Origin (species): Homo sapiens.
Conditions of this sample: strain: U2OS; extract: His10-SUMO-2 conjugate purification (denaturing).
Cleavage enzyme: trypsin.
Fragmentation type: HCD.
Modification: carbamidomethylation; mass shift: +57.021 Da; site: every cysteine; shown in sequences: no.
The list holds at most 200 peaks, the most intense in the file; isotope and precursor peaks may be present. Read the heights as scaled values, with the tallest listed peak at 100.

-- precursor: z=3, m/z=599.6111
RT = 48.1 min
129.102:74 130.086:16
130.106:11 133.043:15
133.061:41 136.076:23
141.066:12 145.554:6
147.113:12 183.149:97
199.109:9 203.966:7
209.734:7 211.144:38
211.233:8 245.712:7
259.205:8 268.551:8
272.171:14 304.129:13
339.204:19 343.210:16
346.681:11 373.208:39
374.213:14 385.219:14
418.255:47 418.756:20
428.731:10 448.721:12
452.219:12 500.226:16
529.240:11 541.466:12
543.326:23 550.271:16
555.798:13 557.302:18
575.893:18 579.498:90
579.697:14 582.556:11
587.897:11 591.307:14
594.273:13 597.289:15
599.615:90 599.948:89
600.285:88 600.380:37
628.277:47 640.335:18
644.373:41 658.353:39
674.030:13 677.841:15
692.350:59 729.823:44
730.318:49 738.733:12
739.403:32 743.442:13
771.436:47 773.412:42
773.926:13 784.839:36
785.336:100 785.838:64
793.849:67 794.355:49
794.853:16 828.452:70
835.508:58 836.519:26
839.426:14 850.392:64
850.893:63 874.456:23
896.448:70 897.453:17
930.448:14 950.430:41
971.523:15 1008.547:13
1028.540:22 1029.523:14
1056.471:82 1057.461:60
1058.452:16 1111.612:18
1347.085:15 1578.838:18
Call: PLQCEICGFTCRQK
How sure: 0.99
Modified residues: only the fixed ones
Monoisotopic mass: 1795.8168 Da
Error: -3.0 ppm
Explained intensity: 51%
Precursor neutral mass: 1795.811 Da
Residues the ladder does not order: C4-E5, C11-Q13
Peaks accounted for: 785.34 y12-NH3++, 183.15 a2, 599.62 precursor+++, 599.95 precursor+++ iso1, 600.29 a5, 1056.47 y8, 129.10 y1-H2O, 896.45 y7, 793.85 y12++, 850.39 y13++, 785.84 y12-NH3++ iso1, 850.89 y13++ iso1, 692.35 y5, 730.32 y11++ iso1, 794.36 y12++ iso1, 628.28 b5, 729.82 y11++, 211.14 b2, 784.84 y12-H2O++, 339.20 b3, 897.45 y7 iso1, 130.09 y1-NH3, 794.85 y12++ iso2, 133.04 imm. C(cam), 591.31 y4, 839.43 y6, 448.72 y7++, 147.11 y1, 346.68 y5++, 130.11 y1-H2O iso1